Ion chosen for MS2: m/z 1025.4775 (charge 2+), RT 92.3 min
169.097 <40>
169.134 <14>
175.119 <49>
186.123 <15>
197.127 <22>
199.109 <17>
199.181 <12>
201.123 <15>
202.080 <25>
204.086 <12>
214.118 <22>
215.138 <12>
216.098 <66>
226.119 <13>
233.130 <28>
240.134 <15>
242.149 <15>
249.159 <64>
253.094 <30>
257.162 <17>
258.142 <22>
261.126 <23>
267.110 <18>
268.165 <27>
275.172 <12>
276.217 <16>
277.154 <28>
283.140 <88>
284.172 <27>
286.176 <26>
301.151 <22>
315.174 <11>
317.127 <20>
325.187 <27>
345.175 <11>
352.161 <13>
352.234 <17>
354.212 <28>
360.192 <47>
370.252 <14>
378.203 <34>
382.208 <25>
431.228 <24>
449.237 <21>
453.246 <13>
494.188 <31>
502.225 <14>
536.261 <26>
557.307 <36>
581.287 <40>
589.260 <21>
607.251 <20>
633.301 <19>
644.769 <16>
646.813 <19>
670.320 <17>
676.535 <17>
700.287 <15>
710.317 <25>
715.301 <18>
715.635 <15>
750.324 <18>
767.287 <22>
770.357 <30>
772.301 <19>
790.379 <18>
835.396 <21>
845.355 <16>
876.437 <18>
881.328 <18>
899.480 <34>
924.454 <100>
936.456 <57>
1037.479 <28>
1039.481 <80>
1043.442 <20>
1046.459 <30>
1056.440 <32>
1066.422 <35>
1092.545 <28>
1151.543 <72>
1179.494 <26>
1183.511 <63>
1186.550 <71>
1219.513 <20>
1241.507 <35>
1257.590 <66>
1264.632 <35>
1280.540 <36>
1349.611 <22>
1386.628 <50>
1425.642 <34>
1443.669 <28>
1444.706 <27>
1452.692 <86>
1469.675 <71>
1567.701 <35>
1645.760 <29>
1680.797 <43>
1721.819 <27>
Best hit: SQYDILFHFEHGWDQK, probability 0.90
Theoretical neutral mass: 2048.9381 Da; Explained intensity: 15%; Bond coverage: 9 of 15; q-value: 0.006; From protein: Uncharacterized protein (g.6961, A0A1B6GQ76); Neutral mass: 2048.940 Da; Order not fixed by the main ion series: S1-Q2, Y3-D4, L6-F7, G12-D14, Q15-K16
Assignments: 216.098 b2; 257.162 y2-H2O; 258.142 y2-NH3; 275.172 y2; 494.188 b4; 589.260 b5-H2O; 633.301 y5; 770.357 y6; 1046.459 y8; 1151.543 b9; 1183.511 y9; 1425.642 y11-H2O; 1443.669 y11
Looks chimeric with: KLQIDGMINTTFMPGVER/2 at m/z 1025.53, with 175.119 y1; 557.307 y5; 936.456 y8; 1264.632 y11; 1452.692 y13; 1680.797 y15

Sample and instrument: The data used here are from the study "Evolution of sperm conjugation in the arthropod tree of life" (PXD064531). Sample conditions: organism: Cuerna striata; material: spermatostyles (pooled from several males); extract: SDS-PAGE gel slice, in-gel tryptic digest; fraction: gel slice 4. Proteins were cut into peptides with trypsin. Instrument = Orbitrap Fusion Lumos.